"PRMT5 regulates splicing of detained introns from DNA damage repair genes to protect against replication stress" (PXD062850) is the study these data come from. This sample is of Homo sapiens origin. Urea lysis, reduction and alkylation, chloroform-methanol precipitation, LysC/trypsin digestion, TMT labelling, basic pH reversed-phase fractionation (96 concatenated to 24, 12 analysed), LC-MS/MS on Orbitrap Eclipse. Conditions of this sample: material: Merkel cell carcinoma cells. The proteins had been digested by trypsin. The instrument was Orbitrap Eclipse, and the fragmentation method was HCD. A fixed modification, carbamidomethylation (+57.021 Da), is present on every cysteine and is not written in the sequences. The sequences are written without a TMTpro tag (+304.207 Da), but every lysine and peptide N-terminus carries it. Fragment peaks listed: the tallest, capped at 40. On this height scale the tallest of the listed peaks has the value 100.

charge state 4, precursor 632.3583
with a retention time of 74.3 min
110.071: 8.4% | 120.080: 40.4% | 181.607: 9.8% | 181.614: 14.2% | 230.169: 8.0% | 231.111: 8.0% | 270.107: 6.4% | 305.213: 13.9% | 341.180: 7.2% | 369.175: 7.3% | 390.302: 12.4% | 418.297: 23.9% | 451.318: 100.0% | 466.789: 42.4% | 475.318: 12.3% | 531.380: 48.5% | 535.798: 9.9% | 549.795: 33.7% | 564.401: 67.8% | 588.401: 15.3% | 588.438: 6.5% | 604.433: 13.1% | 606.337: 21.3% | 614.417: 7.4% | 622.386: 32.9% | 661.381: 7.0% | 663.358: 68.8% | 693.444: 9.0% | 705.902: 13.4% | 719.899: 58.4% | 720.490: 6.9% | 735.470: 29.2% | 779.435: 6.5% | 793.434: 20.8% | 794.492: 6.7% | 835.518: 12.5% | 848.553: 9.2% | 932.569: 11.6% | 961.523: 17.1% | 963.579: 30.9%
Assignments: 451.318 = y1 +K | 564.401 = y2 +L | 693.444 = y3 +E | 794.492 = y4 +T | 661.381 = b3 +QID | 961.523 = b6 +SVN | 549.795 = b7(2+) +H | 606.337 = b8(2+) +I | 663.358 = b9(2+) +N | 719.899 = b10(2+) +L | 793.434 = b11(2+) +F | 110.071 = imm H | 120.080 = imm F | 305.213 = whole tag
Top hit: QIDSVNHINLFFTELK (98%)
Mods: only the fixed ones
Precursor error: -3.9 ppm
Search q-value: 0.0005
Protein match: Elongator complex protein 1 (ELP1, O95163)
Location: 773-788
Observed mass: 2525.404 Da
Order not fixed by the main ion series: Q1-D3, S4-N6